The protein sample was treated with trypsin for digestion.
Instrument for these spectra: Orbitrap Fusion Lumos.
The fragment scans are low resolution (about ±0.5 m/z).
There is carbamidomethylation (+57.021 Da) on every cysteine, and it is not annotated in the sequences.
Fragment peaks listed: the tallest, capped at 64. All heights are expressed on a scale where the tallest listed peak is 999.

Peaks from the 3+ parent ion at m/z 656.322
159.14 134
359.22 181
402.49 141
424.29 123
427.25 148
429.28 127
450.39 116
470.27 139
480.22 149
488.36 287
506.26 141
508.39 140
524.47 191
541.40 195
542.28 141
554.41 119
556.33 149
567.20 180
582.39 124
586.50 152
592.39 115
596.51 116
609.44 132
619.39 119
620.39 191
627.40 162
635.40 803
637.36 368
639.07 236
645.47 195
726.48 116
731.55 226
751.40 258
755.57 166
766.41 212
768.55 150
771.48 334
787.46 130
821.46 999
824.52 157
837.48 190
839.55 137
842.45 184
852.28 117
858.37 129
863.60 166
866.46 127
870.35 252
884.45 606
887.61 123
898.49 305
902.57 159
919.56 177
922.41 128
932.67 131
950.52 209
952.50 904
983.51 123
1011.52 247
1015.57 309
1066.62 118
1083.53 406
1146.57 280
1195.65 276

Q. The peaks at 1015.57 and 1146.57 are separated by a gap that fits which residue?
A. The spacing comes out at 131.00. That corresponds to methionine (M), residue mass 131.04.

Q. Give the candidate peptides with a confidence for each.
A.
#1 GAVDDKGQLMMWFEALR [firm]

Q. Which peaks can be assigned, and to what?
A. 159.14 immonium W | 359.22 y3 | 470.27 y4-H2O | 488.36 y4 | 508.39 b10++ | 635.40 y5 | 637.36 y16+++ | 731.55 b13-H2O++ | 755.57 y12++ | 771.48 b8 | 821.46 y6 | 866.46 b9-H2O | 870.35 y14++ | 884.45 b9 | 952.50 y7 | 1015.57 b10 | 1083.53 y8 | 1146.57 b11